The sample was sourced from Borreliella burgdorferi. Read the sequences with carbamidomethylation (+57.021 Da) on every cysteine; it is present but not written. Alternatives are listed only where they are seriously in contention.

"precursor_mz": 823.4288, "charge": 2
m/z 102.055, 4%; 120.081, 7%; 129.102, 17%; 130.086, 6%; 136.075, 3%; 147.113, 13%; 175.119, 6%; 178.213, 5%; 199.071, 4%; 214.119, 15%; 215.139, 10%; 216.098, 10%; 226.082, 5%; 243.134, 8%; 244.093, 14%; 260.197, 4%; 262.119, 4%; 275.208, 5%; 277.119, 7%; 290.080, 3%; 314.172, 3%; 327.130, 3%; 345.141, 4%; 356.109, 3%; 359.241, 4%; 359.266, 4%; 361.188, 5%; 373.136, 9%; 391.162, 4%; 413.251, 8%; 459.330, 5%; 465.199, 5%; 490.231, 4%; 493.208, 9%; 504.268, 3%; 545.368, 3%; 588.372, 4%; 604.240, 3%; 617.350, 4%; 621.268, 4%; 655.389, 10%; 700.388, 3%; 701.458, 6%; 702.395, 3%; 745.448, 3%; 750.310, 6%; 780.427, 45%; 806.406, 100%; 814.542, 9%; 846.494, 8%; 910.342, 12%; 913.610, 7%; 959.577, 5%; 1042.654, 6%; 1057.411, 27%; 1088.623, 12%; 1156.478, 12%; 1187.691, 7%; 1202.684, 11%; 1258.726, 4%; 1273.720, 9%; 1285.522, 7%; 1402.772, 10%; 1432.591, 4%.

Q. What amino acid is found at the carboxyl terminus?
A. Lysine [K].

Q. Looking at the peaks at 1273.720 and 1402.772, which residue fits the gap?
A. Difference 129.052, in line with glutamate (E) (residue mass 129.043).

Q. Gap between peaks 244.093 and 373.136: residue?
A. Difference 129.043, in line with glutamate (E) (residue mass 129.043).

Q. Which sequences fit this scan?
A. NEEACEVIIEAIKK [0.99]

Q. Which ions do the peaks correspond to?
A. y1-H2O 129.102, b2 244.093, y1 147.113, y10 1202.684, a2 216.098, y12 1402.772, y7 814.542, b3 373.136, y11 1273.720, y8 913.610, y6 701.458, y9 1042.654, y1-NH3 130.086, b2-H2O 226.082, y4 459.330, y2 275.208, immonium E 102.055, y5 588.372, a3 345.141, int IEA 314.172, b3-NH3 356.109